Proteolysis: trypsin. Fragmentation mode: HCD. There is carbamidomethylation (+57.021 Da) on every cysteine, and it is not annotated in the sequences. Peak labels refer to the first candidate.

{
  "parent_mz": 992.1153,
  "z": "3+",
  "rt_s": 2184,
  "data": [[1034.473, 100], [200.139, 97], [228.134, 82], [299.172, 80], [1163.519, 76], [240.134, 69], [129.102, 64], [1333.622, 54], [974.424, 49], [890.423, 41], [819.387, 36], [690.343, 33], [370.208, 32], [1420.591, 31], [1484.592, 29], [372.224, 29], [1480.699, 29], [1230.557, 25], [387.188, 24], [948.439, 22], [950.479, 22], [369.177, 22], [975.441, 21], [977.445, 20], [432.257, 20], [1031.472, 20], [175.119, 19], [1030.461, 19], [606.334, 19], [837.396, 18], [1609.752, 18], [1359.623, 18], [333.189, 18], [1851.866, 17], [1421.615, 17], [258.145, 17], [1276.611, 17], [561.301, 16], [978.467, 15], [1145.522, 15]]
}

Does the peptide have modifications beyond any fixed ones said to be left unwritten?
The answer is no.

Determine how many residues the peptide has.
Number of residues: 29.

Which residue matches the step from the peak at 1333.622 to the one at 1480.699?
The gap comes to 147.077. The residue that fits is phenylalanine (F), residue mass 147.068.

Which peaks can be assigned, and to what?
y1 175.119, b2-H2O 240.134, b2 258.145, y3 333.189, b3-H2O 369.177, b3 387.188, y4 432.257, y5 561.301, y6 690.343, y7 819.387, y8 890.423, y9 977.445, y20²⁺ 1030.461, y10 1034.473, y11 1163.519, y12 1276.611, y13 1333.622, y14 1480.699

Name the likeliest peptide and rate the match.
EKEEAAAGEHAGGQEFGLEGSAEEEVTGR
Confidence: confident
Lower-ranked matches: none found